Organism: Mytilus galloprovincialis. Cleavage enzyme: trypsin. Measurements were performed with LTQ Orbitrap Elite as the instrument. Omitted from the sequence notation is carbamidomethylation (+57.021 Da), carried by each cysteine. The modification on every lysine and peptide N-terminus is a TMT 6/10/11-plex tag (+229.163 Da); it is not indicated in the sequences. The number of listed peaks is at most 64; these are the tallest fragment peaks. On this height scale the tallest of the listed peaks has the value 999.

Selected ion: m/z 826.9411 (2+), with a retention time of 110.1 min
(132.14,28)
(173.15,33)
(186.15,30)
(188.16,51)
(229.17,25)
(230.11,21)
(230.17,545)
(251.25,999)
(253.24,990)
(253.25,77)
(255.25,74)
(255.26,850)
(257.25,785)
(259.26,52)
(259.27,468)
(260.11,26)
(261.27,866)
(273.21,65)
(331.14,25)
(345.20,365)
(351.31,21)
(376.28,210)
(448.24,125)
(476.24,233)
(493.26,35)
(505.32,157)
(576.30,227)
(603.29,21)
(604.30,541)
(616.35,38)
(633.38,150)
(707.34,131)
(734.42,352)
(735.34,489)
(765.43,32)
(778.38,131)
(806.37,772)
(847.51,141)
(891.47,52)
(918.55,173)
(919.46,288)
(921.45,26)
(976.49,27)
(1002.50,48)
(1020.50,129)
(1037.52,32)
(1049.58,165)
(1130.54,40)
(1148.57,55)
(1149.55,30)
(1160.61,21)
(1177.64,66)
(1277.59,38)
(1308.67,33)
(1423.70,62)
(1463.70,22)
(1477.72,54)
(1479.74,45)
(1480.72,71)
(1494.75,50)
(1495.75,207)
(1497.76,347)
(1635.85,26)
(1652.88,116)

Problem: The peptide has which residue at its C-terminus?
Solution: The residue is lysine (K).

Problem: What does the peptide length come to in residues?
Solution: Length: 10 residues.

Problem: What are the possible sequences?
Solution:
- DMQMAITQEK (0.99)

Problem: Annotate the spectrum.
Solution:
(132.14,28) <?>
(173.15,33) <?>
(186.15,30) <?>
(188.16,51) <?>
(229.17,25) <?>
(230.11,21) <?>
(230.17,545) <intact tag>
(251.25,999) <?>
(253.24,990) <?>
(253.25,77) <?>
(255.25,74) <?>
(255.26,850) <?>
(257.25,785) <?>
(259.26,52) <?>
(259.27,468) <?>
(260.11,26) <?>
(261.27,866) <?>
(273.21,65) <?>
(331.14,25) <QMA internal>
(345.20,365) <b1>
(351.31,21) <?>
(376.28,210) <y1>
(448.24,125) <a2>
(476.24,233) <b2>
(493.26,35) <?>
(505.32,157) <y2>
(576.30,227) <a3>
(603.29,21) <?>
(604.30,541) <b3>
(616.35,38) <y3-NH3>
(633.38,150) <y3>
(707.34,131) <a4>
(734.42,352) <y4>
(735.34,489) <b4>
(765.43,32) <?>
(778.38,131) <a5>
(806.37,772) <b5>
(847.51,141) <y5>
(891.47,52) <a6>
(918.55,173) <y6>
(919.46,288) <b6>
(921.45,26) <?>
(976.49,27) <?>
(1002.50,48) <b7-H2O>
(1020.50,129) <b7>
(1037.52,32) <?>
(1049.58,165) <y7>
(1130.54,40) <b8-H2O>
(1148.57,55) <b8>
(1149.55,30) <?>
(1160.61,21) <y8-NH3>
(1177.64,66) <y8>
(1277.59,38) <?>
(1308.67,33) <?>
(1423.70,62) <?>
(1463.70,22) <?>
(1477.72,54) <?>
(1479.74,45) <?>
(1480.72,71) <?>
(1494.75,50) <?>
(1495.75,207) <?>
(1497.76,347) <?>
(1635.85,26) <?>
(1652.88,116) <parent>